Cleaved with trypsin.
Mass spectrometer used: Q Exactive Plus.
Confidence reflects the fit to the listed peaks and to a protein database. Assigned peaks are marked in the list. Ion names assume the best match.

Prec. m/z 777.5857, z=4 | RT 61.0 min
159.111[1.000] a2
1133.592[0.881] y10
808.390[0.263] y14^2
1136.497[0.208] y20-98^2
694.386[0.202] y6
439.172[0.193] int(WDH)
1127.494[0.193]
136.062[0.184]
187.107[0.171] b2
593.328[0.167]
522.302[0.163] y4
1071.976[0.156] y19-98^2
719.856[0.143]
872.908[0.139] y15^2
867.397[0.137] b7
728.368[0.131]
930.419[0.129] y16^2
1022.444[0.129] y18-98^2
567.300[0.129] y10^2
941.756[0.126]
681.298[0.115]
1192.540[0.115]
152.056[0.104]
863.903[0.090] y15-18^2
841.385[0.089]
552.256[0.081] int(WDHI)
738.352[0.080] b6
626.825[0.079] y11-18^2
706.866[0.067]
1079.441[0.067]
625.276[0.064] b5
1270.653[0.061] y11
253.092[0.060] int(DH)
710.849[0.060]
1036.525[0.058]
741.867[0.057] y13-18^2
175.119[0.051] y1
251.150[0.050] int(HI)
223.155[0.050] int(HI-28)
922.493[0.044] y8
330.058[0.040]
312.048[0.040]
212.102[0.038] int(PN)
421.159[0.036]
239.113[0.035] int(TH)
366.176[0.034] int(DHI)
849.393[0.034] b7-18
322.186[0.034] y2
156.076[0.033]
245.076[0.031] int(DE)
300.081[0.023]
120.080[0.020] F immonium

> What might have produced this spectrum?
  SVWDHIEVS[Phospho]DDEDETHPNIDTASLFR 0.95

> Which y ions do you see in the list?
y1, y2, y4, y6, y8, y10, y11, y14, y15 and y16.

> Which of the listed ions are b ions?
b2, b5, b6 and b7.

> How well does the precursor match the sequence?
Taking 777.5871 as the calculated m/z, the error equals -1.8 ppm.

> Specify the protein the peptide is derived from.
Hsp90 co-chaperone Cdc37 (CDC37, Q16543), residues 5 to 30.